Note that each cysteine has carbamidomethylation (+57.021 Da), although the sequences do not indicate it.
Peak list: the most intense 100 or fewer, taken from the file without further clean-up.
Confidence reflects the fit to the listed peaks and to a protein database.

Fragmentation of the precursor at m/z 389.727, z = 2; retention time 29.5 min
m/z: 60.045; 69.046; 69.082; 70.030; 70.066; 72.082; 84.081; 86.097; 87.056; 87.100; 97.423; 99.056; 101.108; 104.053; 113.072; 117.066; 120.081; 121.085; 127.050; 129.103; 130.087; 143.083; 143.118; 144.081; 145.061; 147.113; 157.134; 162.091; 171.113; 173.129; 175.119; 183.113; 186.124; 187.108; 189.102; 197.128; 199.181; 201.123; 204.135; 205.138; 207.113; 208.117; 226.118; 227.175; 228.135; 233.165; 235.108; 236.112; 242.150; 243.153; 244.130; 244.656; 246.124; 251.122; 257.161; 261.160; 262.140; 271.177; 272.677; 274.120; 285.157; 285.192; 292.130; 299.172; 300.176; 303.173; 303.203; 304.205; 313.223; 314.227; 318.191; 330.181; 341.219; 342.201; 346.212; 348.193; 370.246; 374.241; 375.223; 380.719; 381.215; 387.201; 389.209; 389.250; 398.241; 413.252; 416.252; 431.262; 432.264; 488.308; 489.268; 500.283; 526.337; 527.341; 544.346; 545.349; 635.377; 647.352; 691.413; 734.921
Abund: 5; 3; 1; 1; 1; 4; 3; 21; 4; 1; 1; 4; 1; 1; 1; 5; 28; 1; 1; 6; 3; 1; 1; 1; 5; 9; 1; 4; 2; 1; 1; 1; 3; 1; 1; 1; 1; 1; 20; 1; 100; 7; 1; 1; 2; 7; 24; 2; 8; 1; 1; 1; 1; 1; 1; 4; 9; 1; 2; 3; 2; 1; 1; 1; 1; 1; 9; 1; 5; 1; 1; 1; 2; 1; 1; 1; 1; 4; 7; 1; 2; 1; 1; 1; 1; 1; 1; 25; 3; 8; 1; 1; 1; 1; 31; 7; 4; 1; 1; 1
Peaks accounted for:
a1 60.045
Imm-V 72.082
Imm-K-NH3 84.081
Imm-L/I 86.097
Imm-L/I isotope 87.100
Imm-K 101.108
Imm-F 120.081
Imm-F isotope 121.085
y1-H2O 129.103
y1-NH3 130.087
int. LG-CO 143.118
y1 147.113
int. LG 171.113
y2-H2O 186.124
y2-NH3 187.108
y2 204.135
y2 isotope 205.138
a2 207.113
a2 isotope 208.117
int. GAV 228.135
int. FL-CO 233.165
b2 235.108
b2 isotope 236.112
int. LGA 242.150
int. LGA isotope 243.153
int. FL 261.160
y6^2+ 272.677
int. GAVG 285.157
y3-H2O 285.192
y3 303.203
y3 isotope 304.205
b3-H2O 330.181
int. LGAV 341.219
y7^2+ 346.212
b3 348.193
y4 374.241
prec-H2O^2+ 380.719
prec-NH3^2+ 381.215
b4-H2O 387.201
y5 431.262
y5 isotope 432.264
y6 544.346
y6 isotope 545.349
y7 691.413
Leading candidate: SFLGAVGK
Est. probability: 99%
Monoisotopic mass: 777.4385 Da
Matched intensity: 80%
Protein match: Protein GrpE (grpE, Q7N1U7)
Species: Photorhabdus laumondii
Observed mass: 777.439 Da
Residues whose order the peaks leave open: none
Further peaks fit a co-eluting peptide: GSFLIDK (2+, m/z 390.22): b2 145.061, y2 262.140, b3 292.130, y3 375.223, y4 488.308, y5 635.377

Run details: organism=Photorhabdus laumondii. The peptides come from proteins digested with trypsin. The instrument used was Q Exactive.